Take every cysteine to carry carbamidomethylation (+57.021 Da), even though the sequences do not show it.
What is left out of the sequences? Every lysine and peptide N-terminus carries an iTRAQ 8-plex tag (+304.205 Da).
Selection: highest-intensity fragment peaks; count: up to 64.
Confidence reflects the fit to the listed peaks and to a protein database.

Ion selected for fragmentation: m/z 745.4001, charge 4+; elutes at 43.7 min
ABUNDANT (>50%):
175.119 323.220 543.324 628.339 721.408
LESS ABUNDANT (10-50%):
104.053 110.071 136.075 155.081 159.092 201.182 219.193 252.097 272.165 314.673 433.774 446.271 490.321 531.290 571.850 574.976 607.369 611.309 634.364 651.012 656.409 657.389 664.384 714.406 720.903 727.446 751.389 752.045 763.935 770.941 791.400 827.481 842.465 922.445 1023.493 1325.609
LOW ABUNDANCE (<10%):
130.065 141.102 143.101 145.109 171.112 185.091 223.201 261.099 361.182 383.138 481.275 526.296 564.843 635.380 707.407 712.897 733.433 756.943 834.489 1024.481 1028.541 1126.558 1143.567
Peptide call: not identified

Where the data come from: Protease for the digest: trypsin. The experiment used Q Exactive as its mass spectrometer.